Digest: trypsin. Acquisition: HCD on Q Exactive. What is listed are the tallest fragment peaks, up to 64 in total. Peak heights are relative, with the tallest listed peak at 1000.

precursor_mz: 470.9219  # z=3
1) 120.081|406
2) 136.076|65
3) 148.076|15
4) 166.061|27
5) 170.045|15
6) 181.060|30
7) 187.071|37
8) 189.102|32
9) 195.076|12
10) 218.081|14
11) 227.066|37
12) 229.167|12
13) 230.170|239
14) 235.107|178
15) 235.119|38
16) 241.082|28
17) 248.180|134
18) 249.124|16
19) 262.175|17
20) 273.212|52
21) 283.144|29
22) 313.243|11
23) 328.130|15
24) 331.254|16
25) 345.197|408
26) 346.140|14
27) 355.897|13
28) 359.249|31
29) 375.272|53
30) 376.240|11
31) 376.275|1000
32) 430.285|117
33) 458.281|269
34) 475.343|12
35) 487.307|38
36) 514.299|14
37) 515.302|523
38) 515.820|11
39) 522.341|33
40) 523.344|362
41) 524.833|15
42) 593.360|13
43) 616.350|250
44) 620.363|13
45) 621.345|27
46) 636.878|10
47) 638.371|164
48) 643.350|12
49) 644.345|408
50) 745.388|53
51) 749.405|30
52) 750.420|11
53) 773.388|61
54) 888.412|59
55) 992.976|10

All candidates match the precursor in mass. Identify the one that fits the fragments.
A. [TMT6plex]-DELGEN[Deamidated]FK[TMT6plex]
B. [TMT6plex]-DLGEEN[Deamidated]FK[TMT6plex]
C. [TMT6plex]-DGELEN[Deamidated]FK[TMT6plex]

[TMT6plex]-DLGEEN[Deamidated]FK[TMT6plex], option B. Number of matched b and y ions: 8 for A, 10 for B and 8 for C.

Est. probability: 99%
Peak annotations: 376.275 [y1] | 515.302 [b3] | 345.197 [b1] | 644.345 [b4] | 120.081 [imm. F] | 523.344 [y2] | 458.281 [b2] | 616.350 [a4] | 230.170 [whole tag] | 638.371 [y3] | 430.285 [a2] | 773.388 [b5] | 888.412 [b6] | 745.388 [a5] | 487.307 [a3] | 187.071 [internal GE] | 359.249 [y1-NH3] | 749.405 [y4-H2O] | 621.345 [y3-NH3] | 262.175 [y2(2+)] | 620.363 [y3-H2O]